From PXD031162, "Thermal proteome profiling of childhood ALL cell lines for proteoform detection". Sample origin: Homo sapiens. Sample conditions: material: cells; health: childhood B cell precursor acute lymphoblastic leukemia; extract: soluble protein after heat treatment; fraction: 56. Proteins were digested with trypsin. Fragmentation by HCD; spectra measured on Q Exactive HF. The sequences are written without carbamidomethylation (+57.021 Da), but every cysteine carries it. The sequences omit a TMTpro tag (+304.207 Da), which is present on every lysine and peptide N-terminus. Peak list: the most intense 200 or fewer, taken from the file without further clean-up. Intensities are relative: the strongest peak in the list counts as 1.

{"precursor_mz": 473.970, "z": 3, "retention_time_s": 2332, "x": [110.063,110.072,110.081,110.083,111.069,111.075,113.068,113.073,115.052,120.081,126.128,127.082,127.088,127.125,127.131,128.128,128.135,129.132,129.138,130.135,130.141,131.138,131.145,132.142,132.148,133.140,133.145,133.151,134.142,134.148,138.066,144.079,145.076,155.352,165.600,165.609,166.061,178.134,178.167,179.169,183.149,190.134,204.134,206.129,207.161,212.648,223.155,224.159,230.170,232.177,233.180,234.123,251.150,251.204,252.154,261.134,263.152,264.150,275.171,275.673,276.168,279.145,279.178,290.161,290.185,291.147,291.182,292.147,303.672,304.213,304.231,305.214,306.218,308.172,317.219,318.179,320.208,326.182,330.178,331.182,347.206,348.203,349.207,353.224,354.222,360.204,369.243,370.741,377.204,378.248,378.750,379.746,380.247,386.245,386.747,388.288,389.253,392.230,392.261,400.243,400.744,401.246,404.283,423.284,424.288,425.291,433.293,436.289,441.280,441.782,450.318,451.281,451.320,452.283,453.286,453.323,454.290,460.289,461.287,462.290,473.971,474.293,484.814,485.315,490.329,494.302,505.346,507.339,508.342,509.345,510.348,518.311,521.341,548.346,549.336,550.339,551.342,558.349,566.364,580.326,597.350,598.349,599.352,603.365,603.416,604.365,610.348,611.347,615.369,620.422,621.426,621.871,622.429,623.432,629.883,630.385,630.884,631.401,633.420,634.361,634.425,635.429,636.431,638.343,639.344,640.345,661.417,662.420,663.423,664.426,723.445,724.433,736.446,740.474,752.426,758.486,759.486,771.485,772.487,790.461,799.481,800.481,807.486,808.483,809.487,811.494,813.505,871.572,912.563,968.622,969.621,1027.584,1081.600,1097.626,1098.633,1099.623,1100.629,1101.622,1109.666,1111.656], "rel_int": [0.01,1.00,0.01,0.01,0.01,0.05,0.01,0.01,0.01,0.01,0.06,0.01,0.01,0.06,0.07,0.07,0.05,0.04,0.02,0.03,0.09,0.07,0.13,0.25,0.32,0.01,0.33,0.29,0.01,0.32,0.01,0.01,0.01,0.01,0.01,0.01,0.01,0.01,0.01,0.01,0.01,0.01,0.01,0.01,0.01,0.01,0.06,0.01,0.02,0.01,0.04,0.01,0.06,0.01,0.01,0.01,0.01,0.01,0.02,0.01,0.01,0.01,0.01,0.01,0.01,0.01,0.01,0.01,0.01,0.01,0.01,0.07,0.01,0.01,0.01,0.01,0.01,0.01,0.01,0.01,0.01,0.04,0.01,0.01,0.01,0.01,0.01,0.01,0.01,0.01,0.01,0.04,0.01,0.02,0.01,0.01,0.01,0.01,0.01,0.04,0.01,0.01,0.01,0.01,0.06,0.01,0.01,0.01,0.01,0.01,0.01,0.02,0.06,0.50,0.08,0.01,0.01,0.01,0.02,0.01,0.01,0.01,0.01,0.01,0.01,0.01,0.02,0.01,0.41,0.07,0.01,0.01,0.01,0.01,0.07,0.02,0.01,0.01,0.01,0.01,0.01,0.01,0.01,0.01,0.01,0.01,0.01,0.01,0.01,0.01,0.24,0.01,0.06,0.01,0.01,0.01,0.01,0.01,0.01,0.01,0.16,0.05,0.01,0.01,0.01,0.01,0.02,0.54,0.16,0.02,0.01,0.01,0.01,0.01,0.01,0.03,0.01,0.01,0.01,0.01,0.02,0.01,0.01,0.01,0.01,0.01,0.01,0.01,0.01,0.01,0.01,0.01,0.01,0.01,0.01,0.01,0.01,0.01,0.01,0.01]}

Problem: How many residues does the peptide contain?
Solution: 7 amino acid residues.

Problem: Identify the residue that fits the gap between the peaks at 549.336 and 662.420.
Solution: The gap amounts to 113.084; the matching residue is leucine or isoleucine (L/I) at residue mass 113.084.

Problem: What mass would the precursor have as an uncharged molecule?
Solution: Neutral mass: 1418.888 Da; formula: (m/z − 1.00728) × 3.

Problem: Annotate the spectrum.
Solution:
| m/z | ion |
|---|---|
| 110.072 | immonium H |
| 120.081 | immonium F |
| 126.128 | tag reporter |
| 127.125 | tag reporter |
| 127.131 | tag reporter |
| 128.128 | tag reporter |
| 128.135 | tag reporter |
| 129.132 | tag reporter |
| 129.138 | tag reporter |
| 130.135 | tag reporter |
| 130.141 | tag reporter |
| 131.138 | tag reporter |
| 131.145 | tag reporter |
| 132.142 | tag reporter |
| 132.148 | tag reporter |
| 133.140 | tag reporter |
| 133.145 | tag reporter |
| 133.151 | tag reporter |
| 134.142 | tag reporter |
| 134.148 | tag reporter |
| 223.155 | LH-CO internal |
| 224.159 | LH-CO internal M+1 |
| 251.150 | LH internal |
| 252.154 | LH internal M+1 |
| 305.214 | whole tag |
| 306.218 | whole tag M+1 |
| 308.172 | HLG internal |
| 348.203 | PLH internal |
| 349.207 | PLH internal M+1 |
| 379.746 | y4++ |
| 380.247 | y4++ M+1 |
| 400.243 | b4++ |
| 400.744 | b4++ M+1 |
| 401.246 | b4++ M+2 |
| 424.288 | a1 |
| 425.291 | a1 M+1 |
| 436.289 | y5++ |
| 451.320 | y1 |
| 452.283 | b1 |
| 453.286 | b1 M+1 |
| 454.290 | b1 M+2 |
| 461.287 | PLHL internal |
| 462.290 | PLHL internal M+1 |
| 473.971 | p+++ |
| 484.814 | y6++ |
| 485.315 | y6++ M+1 |
| 490.329 | y2-H2O |
| 508.342 | y2 |
| 509.345 | y2 M+1 |
| 510.348 | y2 M+2 |
| 518.311 | PLHLG internal |
| 521.341 | a2 |
| 549.336 | b2 |
| 550.339 | b2 M+1 |
| 551.342 | b2 M+2 |
| 603.416 | y3-H2O |
| 621.426 | y3 |
| 622.429 | y3 M+1 |
| 623.432 | y3 M+2 |
| 634.425 | a3 |
| 635.429 | a3 M+1 |
| 636.431 | a3 M+2 |
| 662.420 | b3 |
| 663.423 | b3 M+1 |
| 664.426 | b3 M+2 |
| 740.474 | y4-H2O |
| 758.486 | y4 |
| 759.486 | y4 M+1 |
| 771.485 | a4 |
| 772.487 | a4 M+1 |
| 799.481 | b4 |
| 800.481 | b4 M+1 |
| 871.572 | y5 |
| 912.563 | b5 |
| 968.622 | y6 |
| 969.621 | y6 M+1 |

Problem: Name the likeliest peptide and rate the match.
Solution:
- FPLHLGK - 0.99

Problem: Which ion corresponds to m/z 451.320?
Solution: The peak at m/z 451.320 is assigned to y1, which represents the last residue (K), charge 1+.

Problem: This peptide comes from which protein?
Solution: Mediator of DNA damage checkpoint protein 1 (MDC1, Q14676), residues 47 to 53.

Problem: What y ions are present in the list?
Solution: y1, y2, y3, y4, y5 and y6.